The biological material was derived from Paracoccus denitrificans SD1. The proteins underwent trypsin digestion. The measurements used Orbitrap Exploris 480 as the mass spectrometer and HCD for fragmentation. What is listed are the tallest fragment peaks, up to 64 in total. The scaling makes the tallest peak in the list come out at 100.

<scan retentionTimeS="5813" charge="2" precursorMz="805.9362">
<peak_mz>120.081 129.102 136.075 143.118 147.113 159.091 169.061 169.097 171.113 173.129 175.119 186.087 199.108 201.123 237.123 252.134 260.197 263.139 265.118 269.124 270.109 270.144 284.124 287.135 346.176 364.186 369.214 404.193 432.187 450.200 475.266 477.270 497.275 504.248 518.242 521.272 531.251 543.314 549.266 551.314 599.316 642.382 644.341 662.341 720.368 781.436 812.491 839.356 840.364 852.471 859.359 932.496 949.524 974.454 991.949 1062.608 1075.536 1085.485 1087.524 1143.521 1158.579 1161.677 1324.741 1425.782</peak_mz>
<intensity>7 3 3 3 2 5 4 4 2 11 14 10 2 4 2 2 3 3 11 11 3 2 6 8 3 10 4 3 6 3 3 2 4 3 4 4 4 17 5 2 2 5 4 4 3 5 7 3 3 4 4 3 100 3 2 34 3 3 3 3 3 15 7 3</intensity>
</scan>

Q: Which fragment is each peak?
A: 175.119 (y(1) +R); 781.436 (y(7)); 852.471 (y(8) +A); 949.524 (y(9) +P); 475.266 (y(9)^2); 1062.608 (y(10) +L); 1161.677 (y(11) +V); 1324.741 (y(12) +Y); 1425.782 (y(13) +T); 186.087 (b(2) +GQ); 287.135 (b(3) +T); 450.200 (b(4) +Y); 549.266 (b(5) +V); 932.496 (y(9)-NH3); 169.061 (b(2)-NH3); 269.124 (b(3)-H2O); 270.109 (b(3)-NH3); 432.187 (b(4)-H2O); 531.251 (b(5)-H2O); 644.341 (b(6)-H2O); 521.272 (a(5)); 169.097 (internal-PA); 237.123 (internal-TY-CO); 263.139 (internal-YV); 265.118 (internal-TY); 346.176 (internal-TYV-H2O); 364.186 (internal-TYV); 477.270 (internal-TYVL); 120.081 (immonium F); 136.075 (immonium Y)

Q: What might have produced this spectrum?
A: GQTYVLPAGAFFAIR
Probability: 99%
Runners-up: -

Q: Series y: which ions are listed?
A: y1, y7, y8, y9, y10, y11, y12 and y13.

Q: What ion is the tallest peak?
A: Ion: y(9). m/z: 949.524. Corresponds to the last 9 residues (PAGAFFAIR), charge 1+.

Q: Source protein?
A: SnoaL-like domain-containing protein (Pden_2128, A1B3X6), residues 97 to 111.